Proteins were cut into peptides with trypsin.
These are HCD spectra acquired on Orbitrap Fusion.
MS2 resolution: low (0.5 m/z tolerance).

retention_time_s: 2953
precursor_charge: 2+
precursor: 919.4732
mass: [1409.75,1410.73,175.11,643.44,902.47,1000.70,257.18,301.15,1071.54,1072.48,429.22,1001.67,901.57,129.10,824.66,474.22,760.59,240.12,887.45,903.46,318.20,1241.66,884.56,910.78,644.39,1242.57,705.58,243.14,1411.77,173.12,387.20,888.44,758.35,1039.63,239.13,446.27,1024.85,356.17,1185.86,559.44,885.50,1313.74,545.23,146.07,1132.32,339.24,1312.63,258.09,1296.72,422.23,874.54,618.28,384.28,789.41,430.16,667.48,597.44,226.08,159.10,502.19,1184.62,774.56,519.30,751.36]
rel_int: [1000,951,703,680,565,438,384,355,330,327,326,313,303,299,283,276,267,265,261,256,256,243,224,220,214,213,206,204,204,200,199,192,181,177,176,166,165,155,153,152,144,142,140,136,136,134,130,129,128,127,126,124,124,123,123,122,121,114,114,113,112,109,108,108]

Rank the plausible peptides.
TAQQPAGLALENVASPDR (prob. 0.99)

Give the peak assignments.
b2 at 173.12, y1 at 175.11, b3 at 301.15, y3 at 387.20, b4 at 429.22, b4+i at 430.16, y4 at 474.22, y5 at 545.23, b6 at 597.44, y6 at 644.39, y14^2 at 705.58, y7 at 758.35, y15-H2O^2 at 760.59, y8 at 887.45, precursor-H2O^2 at 910.78, y9 at 1000.70, y9+i at 1001.67, y10 at 1071.54, y11 at 1184.62, y12 at 1241.66, y12+i at 1242.57, y13 at 1312.63, y14 at 1409.75, y14+i at 1410.73

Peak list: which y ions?
y1, y3, y4, y5, y6, y7, y8, y9, y10, y11, y12, y13 and y14.

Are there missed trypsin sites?
Missed sites: 0.

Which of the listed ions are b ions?
b2, b3, b4 and b6.

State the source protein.
Junctional cadherin 5-associated protein (Jcad, Q5DTX6), residues 874 to 891.